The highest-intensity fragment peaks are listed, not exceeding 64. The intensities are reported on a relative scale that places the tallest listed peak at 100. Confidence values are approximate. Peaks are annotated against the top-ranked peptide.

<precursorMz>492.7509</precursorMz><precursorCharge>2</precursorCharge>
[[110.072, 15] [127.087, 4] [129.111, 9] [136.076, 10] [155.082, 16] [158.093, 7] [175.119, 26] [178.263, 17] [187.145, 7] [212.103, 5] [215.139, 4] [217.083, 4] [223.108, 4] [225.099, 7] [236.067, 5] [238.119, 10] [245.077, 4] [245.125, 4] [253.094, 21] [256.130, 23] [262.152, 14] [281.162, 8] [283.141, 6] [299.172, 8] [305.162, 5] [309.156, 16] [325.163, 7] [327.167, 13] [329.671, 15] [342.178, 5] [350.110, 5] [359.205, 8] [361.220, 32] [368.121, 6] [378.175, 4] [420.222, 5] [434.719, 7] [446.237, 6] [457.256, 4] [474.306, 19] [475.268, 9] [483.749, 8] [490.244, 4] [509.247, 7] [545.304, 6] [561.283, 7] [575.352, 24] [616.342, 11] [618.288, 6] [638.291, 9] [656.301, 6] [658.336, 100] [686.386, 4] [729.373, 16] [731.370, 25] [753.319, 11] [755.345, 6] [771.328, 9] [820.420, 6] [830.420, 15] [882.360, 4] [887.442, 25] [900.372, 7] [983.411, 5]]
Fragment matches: 127.087 (a2) | 155.082 (b2) | 158.093 (y1-NH3) | 175.119 (y1) | 238.119 (b3-H2O) | 245.125 (y2-NH3) | 256.130 (b3) | 262.152 (y2) | 299.172 (a4) | 309.156 (b4-H2O) | 327.167 (b4) | 329.671 (y6 2+) | 342.178 (y3-NH3) | 359.205 (y3) | 483.749 (parent-H2O 2+) | 490.244 (y4) | 561.283 (y5) | 658.336 (y6) | 729.373 (y7) | 830.420 (y8) | 887.442 (y9)
Assignment: PGTAPAMPSR (secure, 99%)
Mods: none; Formula: C41H69N13O13S; Monoisotopic mass: 983.4859 Da; Matched intensity: 48%; Bond coverage: 9 of 9; From protein: Ribokinase (rbsK, A0A7W6Y7L0); Species: Rhizobium etli; Order not shown by the fragments: none

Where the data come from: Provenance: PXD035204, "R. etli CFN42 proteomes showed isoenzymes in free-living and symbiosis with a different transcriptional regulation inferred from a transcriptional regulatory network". The sample under study is from Rhizobium etli CFN 42. Experimental condition: strain: CFN42; material: free-living cells; setting: free-living culture; time: 6 h growth; medium: minimal medium with ammonium chloride and succinate. Digested with trypsin. The instrument was LTQ, and the fragmentation method was HCD.